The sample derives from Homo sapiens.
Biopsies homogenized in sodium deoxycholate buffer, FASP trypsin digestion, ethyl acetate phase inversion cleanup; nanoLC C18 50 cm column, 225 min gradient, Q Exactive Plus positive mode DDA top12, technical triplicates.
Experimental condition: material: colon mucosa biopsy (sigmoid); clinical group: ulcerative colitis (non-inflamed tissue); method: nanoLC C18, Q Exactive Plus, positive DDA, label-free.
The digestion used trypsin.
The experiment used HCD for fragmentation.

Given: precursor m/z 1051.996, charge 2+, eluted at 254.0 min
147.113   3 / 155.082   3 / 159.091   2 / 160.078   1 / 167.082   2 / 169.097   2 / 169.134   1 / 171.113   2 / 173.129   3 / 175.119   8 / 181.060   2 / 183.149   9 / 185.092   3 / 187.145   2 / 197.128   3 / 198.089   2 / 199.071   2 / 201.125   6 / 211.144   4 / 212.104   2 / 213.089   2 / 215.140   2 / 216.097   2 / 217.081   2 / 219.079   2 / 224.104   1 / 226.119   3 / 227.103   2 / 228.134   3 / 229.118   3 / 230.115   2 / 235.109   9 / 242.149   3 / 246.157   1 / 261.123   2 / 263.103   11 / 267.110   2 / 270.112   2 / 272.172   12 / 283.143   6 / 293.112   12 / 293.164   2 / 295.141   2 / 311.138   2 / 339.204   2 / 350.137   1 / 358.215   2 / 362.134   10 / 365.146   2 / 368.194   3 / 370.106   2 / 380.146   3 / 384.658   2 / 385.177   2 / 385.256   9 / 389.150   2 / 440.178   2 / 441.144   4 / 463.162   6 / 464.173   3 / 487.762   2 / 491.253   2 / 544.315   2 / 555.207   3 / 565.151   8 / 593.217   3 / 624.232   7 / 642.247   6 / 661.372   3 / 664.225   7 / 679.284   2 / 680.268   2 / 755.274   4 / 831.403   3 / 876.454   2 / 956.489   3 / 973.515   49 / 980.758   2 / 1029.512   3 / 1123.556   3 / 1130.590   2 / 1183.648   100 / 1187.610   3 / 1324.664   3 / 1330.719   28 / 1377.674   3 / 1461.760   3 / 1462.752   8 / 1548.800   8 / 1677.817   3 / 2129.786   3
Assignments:
y1 +R 175.119
y2 +P 272.172
y3 +L 385.256
y5 +FE 661.372
y7 +SQ 876.454
y8 +P 973.515
y10 +PI 1183.648
y11 +F 1330.719
y12 +M 1461.760
y13 +S 1548.800
y14 +E 1677.817
b2 +DF 263.103
b4 +YE 555.207
b5 +S 642.247
y8-17 956.489
b5-18 624.232
b6-18 755.274
a2 235.109
int(PS-18) 167.082
int(PI-28) 183.149
int(PS) 185.092
int(SQ-18) 198.089
int(ES-18) 199.071
int(PI) 211.144
int(SQ) 216.097
int(ES) 217.081
int(SM) 219.079
int(FY-28) 283.143
int(YE) 293.112
int(FY) 311.138
int(FPI) 358.215
int(YES-18) 362.134
int(YES) 380.146
int(FYE) 440.178
Rank 1: DFYESMFPIPSQFELPR
How sure: near certain
Modifications: none
Elemental formula: C99H139N21O28S
Intensity explained: 68%
Protein: N-acetylglucosamine-1-phosphotransferase subunits alpha/beta (GNPTAB, Q3T906)
Protein positions: 1170-1186
Measured neutral mass: 2101.977 Da
Order taken from the database: D1-F2, P8-I9, S11-Q12, F13-E14